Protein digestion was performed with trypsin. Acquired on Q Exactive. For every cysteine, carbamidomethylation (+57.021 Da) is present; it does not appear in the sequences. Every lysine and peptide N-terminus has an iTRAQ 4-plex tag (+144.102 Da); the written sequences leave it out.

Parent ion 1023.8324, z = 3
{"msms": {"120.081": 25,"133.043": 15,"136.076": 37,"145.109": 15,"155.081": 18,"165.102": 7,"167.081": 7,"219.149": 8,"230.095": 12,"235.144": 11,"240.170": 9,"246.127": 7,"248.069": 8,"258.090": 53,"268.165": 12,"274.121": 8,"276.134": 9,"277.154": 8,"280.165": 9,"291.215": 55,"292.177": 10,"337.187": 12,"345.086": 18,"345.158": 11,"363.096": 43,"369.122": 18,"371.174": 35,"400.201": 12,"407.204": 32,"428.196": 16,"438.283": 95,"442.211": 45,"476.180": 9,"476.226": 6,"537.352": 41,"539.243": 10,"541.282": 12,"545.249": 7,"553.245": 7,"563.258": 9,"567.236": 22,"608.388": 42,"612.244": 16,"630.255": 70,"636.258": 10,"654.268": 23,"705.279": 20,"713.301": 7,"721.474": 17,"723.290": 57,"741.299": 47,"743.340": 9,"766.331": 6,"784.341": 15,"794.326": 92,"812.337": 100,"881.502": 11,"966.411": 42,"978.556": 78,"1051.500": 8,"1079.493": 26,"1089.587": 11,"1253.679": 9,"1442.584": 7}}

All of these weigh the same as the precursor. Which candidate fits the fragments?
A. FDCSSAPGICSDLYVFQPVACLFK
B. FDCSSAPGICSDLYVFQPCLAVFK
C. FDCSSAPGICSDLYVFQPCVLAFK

B, sequence FDCSSAPGICSDLYVFQPCLAVFK. Looking at matched b and y ions, we get 13 for A, 16 for B and 14 for C.

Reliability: confident, 99%
Assignments:
120.081: imm(F)
133.043: imm(C(cam))
136.076: imm(Y)
145.109: whole tag
155.081: int(PG)
230.095: int(PC-CO)
246.127: int(IC-CO)
248.069: int(CS)
258.090: int(PC)
268.165: int(PGI)
274.121: int(IC)
276.134: int(FQ)
277.154: int(LY)
291.215: y1
292.177: b1
345.086: int(DCS-H2O)
345.158: int(CLA)
363.096: int(DCS)
371.174: int(PCL)
407.204: b2
428.196: int(PGIC)
438.283: y2
442.211: int(PCLA)
476.180: int(ICSD)
537.352: y3
539.243: a3
541.282: int(PCLAV)
567.236: b3
608.388: y4
630.255: int(PGICSD)
636.258: b4-H2O
654.268: b4
713.301: a5
721.474: y5
723.290: b5-H2O
741.299: b5
784.341: a6
794.326: b6-H2O
812.337: b6
881.502: y6
966.411: b8
978.556: y7
1051.500: a9
1079.493: b9
1089.587: y8-NH3
1253.679: y9